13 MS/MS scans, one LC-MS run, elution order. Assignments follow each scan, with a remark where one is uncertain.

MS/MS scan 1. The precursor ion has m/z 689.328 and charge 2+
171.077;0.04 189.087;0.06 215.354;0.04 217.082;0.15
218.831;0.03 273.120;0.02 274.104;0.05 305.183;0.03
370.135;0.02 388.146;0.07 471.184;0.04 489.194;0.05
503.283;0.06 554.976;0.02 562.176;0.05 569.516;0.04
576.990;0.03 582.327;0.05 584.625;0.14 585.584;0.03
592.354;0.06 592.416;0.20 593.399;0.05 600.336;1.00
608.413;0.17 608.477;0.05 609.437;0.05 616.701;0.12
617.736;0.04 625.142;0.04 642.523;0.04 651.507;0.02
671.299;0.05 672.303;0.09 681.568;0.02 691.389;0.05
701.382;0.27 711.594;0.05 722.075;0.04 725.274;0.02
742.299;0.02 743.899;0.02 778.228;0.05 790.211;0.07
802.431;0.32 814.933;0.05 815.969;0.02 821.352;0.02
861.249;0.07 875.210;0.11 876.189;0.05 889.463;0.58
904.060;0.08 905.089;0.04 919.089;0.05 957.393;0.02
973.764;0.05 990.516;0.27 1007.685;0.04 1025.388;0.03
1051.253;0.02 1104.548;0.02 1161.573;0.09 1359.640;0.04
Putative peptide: TDGNTSTTPPTSAK [high]
Backbone bonds with an ion: 9 of 13
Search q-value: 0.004
Stretches of unproven order: T1-D2, P10-T11, S12-K14
Peak identities: 189.09 -> a2, 217.08 -> b2, 273.12 -> internal GNT, 274.10 -> b3, 305.18 -> y3, 370.14 -> b4-H2O, 388.15 -> b4, 471.18 -> b5-H2O, 489.19 -> b5, 503.28 -> y5, 582.33 -> y6-H2O, 600.34 -> y6, 701.38 -> y7, 802.43 -> y8, 889.46 -> y9, 990.52 -> y10, 1104.55 -> y11, 1161.57 -> y12

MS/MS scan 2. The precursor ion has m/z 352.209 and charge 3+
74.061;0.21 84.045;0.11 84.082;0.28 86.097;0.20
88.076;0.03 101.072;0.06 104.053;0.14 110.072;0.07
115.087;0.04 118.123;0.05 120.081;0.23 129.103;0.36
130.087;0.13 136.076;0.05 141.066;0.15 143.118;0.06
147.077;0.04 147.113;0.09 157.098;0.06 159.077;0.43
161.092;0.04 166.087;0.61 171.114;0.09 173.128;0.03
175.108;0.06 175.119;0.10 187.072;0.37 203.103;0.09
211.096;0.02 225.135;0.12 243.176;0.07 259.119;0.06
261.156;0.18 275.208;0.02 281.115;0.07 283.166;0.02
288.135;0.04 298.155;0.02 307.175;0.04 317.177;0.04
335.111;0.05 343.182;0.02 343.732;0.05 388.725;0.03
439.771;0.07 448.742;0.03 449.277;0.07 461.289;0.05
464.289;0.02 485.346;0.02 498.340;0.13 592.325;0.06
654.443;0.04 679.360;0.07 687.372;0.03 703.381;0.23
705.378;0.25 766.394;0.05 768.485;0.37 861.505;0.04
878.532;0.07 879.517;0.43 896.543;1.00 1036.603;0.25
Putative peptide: GTQNRPLLR [high]
Backbone bonds with an ion: 5 of 8
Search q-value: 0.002
Stretches of unproven order: G1-T2, P6-L8
Peak identities: 74.06 -> immonium T, 84.05 -> immonium Q-NH3, 86.10 -> immonium L/I, 101.07 -> immonium Q, 141.07 -> b2-H2O, 159.08 -> b2, 175.12 -> y1, 498.34 -> y4, 654.44 -> y5, 768.49 -> y6, 879.52 -> y7-NH3, 896.54 -> y7
Likely co-fragmented peptide: TTSSSMWKK, 3+, precursor 352.51. Ions: 147.11 -> y1, 203.10 -> b2, 275.21 -> y2, 461.29 -> y3, 592.33 -> y4, 679.36 -> y5, 766.39 -> y6

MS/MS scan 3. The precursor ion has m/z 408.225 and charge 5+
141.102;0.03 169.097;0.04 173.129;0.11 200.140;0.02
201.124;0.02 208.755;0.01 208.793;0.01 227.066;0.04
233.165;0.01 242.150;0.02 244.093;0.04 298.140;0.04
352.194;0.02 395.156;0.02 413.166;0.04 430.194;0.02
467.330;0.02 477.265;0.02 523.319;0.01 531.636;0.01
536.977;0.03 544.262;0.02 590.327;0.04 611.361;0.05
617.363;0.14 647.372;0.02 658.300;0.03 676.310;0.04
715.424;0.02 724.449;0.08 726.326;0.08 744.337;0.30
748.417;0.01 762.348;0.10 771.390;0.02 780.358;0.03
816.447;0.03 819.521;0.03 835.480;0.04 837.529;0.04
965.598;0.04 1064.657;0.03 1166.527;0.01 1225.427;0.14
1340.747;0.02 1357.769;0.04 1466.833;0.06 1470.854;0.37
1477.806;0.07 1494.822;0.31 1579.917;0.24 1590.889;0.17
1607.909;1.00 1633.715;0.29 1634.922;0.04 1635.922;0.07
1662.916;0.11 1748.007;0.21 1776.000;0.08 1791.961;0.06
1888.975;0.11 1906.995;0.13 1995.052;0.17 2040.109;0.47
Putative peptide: IQRTPKIQVYSRHPAEN [high]
Backbone bonds with an ion: 8 of 16
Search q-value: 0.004
Stretches of unproven order: I1-Q2, R3-K6, Y10-R12, P14-A15, E16-N17
Peak identities: 242.15 -> b2, 244.09 -> y2-H2O, 298.14 -> internal PAE, 413.17 -> y4-NH3, 430.19 -> y4, 544.26 -> internal YSRH, 724.45 -> b6, 819.52 -> b7-H2O, 837.53 -> b7, 965.60 -> b8, 1064.66 -> b9, 1470.85 -> b12, 1579.92 -> a13, 1590.89 -> b13-NH3, 1607.91 -> b13, 1748.01 -> a15, 1776.00 -> b15, 1907.00 -> y16-NH3

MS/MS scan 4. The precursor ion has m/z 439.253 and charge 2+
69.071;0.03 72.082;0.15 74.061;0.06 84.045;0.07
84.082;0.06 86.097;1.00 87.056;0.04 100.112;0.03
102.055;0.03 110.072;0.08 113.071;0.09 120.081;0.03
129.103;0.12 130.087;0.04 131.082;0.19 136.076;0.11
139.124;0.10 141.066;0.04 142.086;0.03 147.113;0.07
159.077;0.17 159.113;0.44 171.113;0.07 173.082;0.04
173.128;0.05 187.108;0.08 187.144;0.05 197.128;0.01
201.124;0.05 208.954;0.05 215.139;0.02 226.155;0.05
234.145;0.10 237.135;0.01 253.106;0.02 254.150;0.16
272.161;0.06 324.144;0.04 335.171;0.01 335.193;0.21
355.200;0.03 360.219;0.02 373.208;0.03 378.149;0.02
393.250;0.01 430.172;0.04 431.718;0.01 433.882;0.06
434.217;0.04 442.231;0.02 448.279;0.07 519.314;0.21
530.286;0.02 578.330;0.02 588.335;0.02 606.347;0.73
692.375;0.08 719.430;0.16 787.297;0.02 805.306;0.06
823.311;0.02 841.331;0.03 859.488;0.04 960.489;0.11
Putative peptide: GTISAITSK [high]
Backbone bonds with an ion: 7 of 8
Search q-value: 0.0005
Stretches of unproven order: G1-T2
Peak identities: 74.06 -> immonium T, 84.08 -> immonium K-NH3, 86.10 -> immonium L/I, 129.10 -> y1-H2O, 130.09 -> y1-NH3, 131.08 -> a2, 141.07 -> b2-H2O, 147.11 -> y1, 159.08 -> b2, 173.13 -> internal IS-CO, 187.14 -> internal TI-CO, 197.13 -> internal TI-H2O, 201.12 -> internal IS, 215.14 -> internal TI, 234.15 -> y2, 254.15 -> b3-H2O, 272.16 -> b3, 335.19 -> y3, 360.22 -> y7^2+, 373.21 -> internal TISA, 448.28 -> y4, 519.31 -> y5, 588.34 -> y6-H2O, 606.35 -> y6, 719.43 -> y7

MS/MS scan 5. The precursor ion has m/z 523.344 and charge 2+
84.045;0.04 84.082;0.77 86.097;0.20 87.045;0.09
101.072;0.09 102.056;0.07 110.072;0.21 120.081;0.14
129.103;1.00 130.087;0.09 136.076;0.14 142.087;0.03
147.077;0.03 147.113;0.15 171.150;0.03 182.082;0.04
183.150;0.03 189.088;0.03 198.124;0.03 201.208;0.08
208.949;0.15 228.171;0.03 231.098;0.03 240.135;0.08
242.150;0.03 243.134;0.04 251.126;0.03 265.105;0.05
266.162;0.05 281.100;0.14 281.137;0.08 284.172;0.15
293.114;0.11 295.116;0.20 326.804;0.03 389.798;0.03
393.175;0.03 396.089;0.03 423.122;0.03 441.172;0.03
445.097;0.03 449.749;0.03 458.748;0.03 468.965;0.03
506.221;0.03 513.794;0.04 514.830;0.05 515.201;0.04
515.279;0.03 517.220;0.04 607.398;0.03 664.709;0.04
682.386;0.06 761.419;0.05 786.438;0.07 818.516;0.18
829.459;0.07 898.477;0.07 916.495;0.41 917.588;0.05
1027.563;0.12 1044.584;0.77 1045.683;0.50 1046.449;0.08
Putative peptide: KVVKVTIMK [low]
Peak identities: 84.08 -> immonium K-NH3, 86.10 -> immonium L/I, 129.10 -> y1-H2O, 130.09 -> y1-NH3, 147.11 -> y1, 228.17 -> b2, 514.83 -> precursor-NH3^2+, 818.52 -> y7, 917.59 -> y8, 1045.68 -> precursor
Likely co-fragmented peptide: KSFGELVHK, 2+, precursor 522.80. Ions: 284.17 -> y2, 682.39 -> y6, 761.42 -> b7, 829.46 -> y7, 898.48 -> b8, 916.50 -> y8

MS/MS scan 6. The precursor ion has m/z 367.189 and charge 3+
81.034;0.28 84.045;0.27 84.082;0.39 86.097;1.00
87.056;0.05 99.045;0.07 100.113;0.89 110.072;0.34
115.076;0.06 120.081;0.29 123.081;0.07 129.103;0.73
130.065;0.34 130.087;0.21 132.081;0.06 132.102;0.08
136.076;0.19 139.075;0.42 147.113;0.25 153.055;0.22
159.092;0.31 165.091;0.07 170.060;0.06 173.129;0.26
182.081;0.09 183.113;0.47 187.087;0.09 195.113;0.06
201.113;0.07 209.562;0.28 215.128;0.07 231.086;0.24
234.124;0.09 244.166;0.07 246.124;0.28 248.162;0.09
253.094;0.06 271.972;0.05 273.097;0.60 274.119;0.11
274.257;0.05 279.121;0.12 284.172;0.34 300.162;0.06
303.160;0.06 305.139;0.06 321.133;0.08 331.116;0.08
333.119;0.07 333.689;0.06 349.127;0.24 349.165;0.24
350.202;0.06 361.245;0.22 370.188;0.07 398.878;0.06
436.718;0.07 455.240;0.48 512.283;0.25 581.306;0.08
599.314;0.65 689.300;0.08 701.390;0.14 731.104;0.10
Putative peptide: QVSWSLDHK [fairly high]
Backbone bonds with an ion: 5 of 8
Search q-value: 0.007
Stretches of unproven order: Q1-V2, S3-W4, L6-D7
Peak identities: 84.05 -> immonium Q-NH3, 84.08 -> immonium K-NH3, 86.10 -> immonium L/I, 110.07 -> immonium H, 129.10 -> y1-H2O, 130.09 -> y1-NH3, 147.11 -> y1, 159.09 -> immonium W, 284.17 -> y2, 300.16 -> y5^2+, 436.72 -> y7^2+, 512.28 -> y4, 581.31 -> y5-H2O, 599.31 -> y5

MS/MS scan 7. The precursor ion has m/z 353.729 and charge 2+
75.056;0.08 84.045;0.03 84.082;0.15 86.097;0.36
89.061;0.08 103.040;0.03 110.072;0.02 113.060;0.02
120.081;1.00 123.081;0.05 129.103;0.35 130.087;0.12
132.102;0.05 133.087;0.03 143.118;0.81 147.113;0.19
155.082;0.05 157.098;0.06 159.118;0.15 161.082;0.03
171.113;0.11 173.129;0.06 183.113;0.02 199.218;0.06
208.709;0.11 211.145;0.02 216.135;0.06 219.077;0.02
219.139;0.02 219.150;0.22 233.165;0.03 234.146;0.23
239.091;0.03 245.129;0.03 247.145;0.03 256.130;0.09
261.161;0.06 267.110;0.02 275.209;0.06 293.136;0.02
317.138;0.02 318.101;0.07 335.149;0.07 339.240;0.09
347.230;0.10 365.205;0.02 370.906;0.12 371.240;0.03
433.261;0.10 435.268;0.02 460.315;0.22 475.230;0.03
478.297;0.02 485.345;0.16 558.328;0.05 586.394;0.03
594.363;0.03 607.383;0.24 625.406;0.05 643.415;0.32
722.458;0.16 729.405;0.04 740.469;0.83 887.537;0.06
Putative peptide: unknown

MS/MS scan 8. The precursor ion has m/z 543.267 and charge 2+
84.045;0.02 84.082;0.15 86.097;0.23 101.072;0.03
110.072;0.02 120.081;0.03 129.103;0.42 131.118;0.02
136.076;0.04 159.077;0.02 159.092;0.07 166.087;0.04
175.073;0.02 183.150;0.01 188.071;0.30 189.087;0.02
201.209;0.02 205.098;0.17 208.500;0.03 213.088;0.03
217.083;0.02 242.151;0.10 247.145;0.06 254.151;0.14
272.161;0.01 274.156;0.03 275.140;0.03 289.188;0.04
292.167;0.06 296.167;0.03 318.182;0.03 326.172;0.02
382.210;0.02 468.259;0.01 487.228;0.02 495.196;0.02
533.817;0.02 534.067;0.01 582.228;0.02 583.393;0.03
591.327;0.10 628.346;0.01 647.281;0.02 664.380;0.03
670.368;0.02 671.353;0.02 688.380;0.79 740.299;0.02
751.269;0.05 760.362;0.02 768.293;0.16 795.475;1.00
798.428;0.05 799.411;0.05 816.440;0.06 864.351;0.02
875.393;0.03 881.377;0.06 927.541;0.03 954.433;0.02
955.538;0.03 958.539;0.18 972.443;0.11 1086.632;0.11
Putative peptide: LPDLNHTEF [low]; alternatively LPDLSGPHSY [very low]
Peak identities (first sequence): 84.05 -> immonium E-H2O, 86.10 -> immonium L/I, 110.07 -> immonium H, 120.08 -> immonium F, 166.09 -> y1, 183.15 -> a2, 326.17 -> b3, 647.28 -> y5, 760.36 -> y6, 875.39 -> y7, 954.43 -> y8-H2O, 972.44 -> y8
Likely co-fragmented peptide: NENHSGELW, 2+, precursor 543.24. Ions: 205.10 -> y1, 318.18 -> y2, 495.20 -> b4, 582.23 -> b5, 768.29 -> b7, 881.38 -> b8

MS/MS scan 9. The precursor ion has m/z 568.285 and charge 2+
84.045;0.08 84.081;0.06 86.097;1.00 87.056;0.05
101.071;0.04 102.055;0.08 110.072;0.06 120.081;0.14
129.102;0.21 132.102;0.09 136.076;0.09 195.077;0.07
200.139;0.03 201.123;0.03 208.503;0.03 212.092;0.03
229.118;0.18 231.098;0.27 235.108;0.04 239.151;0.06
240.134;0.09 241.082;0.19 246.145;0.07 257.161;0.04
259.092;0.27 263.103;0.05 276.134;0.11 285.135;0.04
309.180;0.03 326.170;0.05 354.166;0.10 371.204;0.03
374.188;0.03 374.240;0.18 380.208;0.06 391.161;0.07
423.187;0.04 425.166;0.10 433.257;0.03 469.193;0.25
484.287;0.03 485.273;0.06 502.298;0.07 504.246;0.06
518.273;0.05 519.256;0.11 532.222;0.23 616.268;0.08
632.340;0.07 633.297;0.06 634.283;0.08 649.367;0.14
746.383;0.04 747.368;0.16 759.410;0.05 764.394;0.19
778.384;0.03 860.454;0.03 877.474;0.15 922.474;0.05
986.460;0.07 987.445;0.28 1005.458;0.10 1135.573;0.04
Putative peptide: EELDFQKNI [high]
Backbone bonds with an ion: 7 of 8
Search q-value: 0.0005
Stretches of unproven order: none
Peak identities: 84.05 -> immonium E-H2O, 84.08 -> immonium K-NH3, 86.10 -> immonium L/I, 87.06 -> immonium N, 101.07 -> immonium Q, 102.06 -> a1, 120.08 -> immonium F, 132.10 -> y1, 229.12 -> y2-NH3, 231.10 -> a2, 235.11 -> internal DF-CO, 241.08 -> b2-H2O, 246.15 -> y2, 257.16 -> internal QK, 259.09 -> b2, 263.10 -> internal DF, 276.13 -> internal FQ, 354.17 -> b3-H2O, 371.20 -> internal QKN, 374.19 -> y6-NH3^2+, 374.24 -> y3, 391.16 -> internal DFQ, 469.19 -> b4-H2O, 484.29 -> y4-H2O, 485.27 -> y4-NH3, 502.30 -> y4, 504.25 -> internal LDFQ, 518.27 -> internal FQKN, 519.26 -> internal DFQK, 616.27 -> b5-H2O, 632.34 -> y5-NH3, 649.37 -> y5, 746.38 -> y6-H2O, 747.37 -> y6-NH3, 764.39 -> y6, 860.45 -> y7-NH3, 877.47 -> y7, 986.46 -> b8-H2O, 987.45 -> b8-NH3

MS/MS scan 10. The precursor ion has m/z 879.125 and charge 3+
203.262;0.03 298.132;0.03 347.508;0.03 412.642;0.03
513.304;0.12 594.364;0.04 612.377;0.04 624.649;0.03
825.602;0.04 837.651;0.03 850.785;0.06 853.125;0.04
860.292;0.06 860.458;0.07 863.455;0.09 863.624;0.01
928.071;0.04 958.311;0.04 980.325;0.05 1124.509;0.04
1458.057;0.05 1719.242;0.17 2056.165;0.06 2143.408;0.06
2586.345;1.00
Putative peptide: not identified

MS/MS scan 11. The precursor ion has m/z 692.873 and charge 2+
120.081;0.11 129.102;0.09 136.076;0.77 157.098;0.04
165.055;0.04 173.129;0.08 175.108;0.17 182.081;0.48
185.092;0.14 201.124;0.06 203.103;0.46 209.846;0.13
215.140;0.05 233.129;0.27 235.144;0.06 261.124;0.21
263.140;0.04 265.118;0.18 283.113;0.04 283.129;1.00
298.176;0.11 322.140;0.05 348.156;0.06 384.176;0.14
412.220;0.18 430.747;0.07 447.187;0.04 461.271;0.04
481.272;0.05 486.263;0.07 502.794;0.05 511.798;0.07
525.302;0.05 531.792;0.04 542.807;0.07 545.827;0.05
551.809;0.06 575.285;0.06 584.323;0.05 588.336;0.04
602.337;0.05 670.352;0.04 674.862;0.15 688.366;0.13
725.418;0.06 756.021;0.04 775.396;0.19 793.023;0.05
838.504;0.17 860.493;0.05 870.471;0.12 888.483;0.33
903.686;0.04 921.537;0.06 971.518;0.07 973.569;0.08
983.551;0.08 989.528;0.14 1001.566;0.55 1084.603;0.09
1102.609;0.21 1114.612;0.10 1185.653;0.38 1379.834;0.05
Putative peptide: YPADKISILTTY [high]
Backbone bonds with an ion: 9 of 11
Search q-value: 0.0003
Stretches of unproven order: Y1-P2, A3-D4
Peak identities: 136.08 -> immonium Y, 173.13 -> internal IS-CO, 175.11 -> internal TT-CO, 182.08 -> y1, 185.09 -> internal TT-H2O, 201.12 -> internal IS, 203.10 -> internal TT, 215.14 -> internal LT, 233.13 -> a2, 261.12 -> b2, 265.12 -> y2-H2O, 283.13 -> y2, 384.18 -> y3, 412.22 -> internal PADK, 447.19 -> b4, 461.27 -> y8-NH3^2+, 525.30 -> internal PADKI, 542.81 -> b10-H2O^2+, 551.81 -> b10^2+, 575.29 -> b5, 602.34 -> b11^2+, 670.35 -> b6-H2O, 688.37 -> b6, 775.40 -> b7, 860.49 -> a8, 870.47 -> b8-H2O, 888.48 -> b8, 921.54 -> y8-NH3, 973.57 -> a9, 983.55 -> b9-H2O, 1001.57 -> b9, 1084.60 -> b10-H2O, 1102.61 -> b10, 1185.65 -> b11-H2O

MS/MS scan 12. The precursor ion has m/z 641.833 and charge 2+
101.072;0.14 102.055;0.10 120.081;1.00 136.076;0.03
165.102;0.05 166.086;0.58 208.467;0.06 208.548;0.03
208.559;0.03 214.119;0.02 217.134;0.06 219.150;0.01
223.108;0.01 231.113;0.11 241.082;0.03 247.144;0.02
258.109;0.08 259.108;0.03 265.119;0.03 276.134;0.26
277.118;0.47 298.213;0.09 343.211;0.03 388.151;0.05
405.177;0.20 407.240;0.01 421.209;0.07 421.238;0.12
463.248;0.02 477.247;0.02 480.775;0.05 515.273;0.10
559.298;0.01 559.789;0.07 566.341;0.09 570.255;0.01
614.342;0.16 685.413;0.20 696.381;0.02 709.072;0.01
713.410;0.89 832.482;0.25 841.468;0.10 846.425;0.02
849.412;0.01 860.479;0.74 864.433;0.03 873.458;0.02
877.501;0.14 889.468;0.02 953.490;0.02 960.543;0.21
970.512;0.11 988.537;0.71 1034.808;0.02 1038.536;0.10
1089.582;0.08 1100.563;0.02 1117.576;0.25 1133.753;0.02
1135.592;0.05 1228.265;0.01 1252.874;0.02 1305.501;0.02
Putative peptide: FPNRVVFQEF [high]
Backbone bonds with an ion: 8 of 9
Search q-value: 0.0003
Stretches of unproven order: N3-R4
Peak identities: 101.07 -> immonium Q, 102.06 -> immonium E, 120.08 -> immonium F, 166.09 -> y1, 217.13 -> a2, 219.15 -> internal VF-CO, 247.14 -> internal VF, 258.11 -> internal QE, 276.13 -> internal FQ, 277.12 -> y2-H2O, 405.18 -> y3-H2O, 515.27 -> b4, 559.30 -> b9^2+, 559.79 -> y9-NH3^2+, 566.34 -> internal PNRVV, 570.26 -> y4, 614.34 -> b5, 685.41 -> a6, 696.38 -> b6-NH3, 713.41 -> b6, 832.48 -> a7, 860.48 -> b7, 960.54 -> a8, 988.54 -> b8, 1038.54 -> y8, 1089.58 -> a9, 1100.56 -> b9-NH3, 1117.58 -> b9, 1135.59 -> y9

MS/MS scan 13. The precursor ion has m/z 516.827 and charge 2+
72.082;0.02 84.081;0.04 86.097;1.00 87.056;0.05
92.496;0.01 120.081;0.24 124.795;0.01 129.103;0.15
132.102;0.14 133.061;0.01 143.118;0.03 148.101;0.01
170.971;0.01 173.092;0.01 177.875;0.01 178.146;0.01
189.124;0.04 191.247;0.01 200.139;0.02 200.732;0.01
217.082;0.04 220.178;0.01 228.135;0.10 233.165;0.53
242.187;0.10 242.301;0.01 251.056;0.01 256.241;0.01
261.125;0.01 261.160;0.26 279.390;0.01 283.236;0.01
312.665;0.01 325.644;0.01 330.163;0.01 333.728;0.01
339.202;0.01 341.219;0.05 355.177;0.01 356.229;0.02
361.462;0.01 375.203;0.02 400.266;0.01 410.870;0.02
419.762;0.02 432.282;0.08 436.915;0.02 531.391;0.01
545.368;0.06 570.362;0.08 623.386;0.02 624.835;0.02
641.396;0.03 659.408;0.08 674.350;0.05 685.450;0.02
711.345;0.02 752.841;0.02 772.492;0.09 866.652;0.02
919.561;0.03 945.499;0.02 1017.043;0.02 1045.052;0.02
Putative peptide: IFLNLKTAL [high]
Backbone bonds with an ion: 6 of 8
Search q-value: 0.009
Stretches of unproven order: K6-A8
Peak identities: 84.08 -> immonium K-NH3, 86.10 -> immonium L/I, 87.06 -> immonium N, 120.08 -> immonium F, 132.10 -> y1, 173.09 -> internal TA, 200.14 -> internal LN-CO, 228.14 -> internal LN, 233.17 -> a2, 242.19 -> internal LK, 261.16 -> b2, 341.22 -> internal LNL, 356.23 -> b3-H2O, 375.20 -> internal FLN, 432.28 -> y4, 545.37 -> y5, 641.40 -> y6-H2O, 659.41 -> y6, 772.49 -> y7, 919.56 -> y8

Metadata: In terms of species, the sample is from Homo sapiens. Experimental condition: material: lung tumor tissue; clinical group: non-small cell lung carcinoma; extract: MHC class I immunoprecipitation (W6/32), eluted peptides. These are peptides measured without any protease digest. The data come from orbitrap.